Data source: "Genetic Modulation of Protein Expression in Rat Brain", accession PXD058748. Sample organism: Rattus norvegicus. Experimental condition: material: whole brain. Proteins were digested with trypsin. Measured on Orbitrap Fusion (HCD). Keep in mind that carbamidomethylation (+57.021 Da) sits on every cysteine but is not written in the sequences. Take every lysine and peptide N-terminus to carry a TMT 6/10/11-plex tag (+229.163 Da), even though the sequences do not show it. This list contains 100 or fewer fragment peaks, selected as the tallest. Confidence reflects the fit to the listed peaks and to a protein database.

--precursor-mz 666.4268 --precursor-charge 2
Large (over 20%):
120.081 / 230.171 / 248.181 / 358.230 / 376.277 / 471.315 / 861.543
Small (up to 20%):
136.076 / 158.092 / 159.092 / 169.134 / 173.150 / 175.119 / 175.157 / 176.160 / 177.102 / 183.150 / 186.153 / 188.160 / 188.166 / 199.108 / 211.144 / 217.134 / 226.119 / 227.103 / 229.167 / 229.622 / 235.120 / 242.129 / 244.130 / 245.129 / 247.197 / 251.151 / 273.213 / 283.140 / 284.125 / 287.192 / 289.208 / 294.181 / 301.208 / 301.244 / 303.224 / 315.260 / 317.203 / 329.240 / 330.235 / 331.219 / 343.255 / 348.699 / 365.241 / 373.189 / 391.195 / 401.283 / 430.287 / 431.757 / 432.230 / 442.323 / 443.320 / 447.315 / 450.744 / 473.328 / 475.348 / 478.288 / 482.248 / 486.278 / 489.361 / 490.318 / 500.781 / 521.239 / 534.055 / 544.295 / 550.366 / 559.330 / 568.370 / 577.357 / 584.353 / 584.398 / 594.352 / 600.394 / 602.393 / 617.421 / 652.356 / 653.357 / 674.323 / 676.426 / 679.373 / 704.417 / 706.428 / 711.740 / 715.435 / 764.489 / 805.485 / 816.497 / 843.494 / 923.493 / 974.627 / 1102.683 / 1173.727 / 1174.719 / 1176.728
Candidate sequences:
1) QLPFQLK [0.99]
Modified residues: only the fixed ones
Explained intensity: 44%
Bonds covered: 6 of 6
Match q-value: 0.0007
Protein: Zinc finger ZZ-type and EF-hand domain containing 1 (Zzef1, D3ZG78)
Peaks accounted for: {"376.277": "y(1)", "489.361": "y(2)", "617.421": "y(3)", "764.489": "y(4)", "861.543": "y(5)", "974.627": "y(6)", "358.230": "b(1)", "471.315": "b(2)", "568.370": "b(3)", "715.435": "b(4)", "843.494": "b(5)", "600.394": "y(3)-NH3", "330.235": "a(1)", "443.320": "a(2)", "373.189": "internal PFQ", "120.081": "immonium F", "230.171": "tag ion"}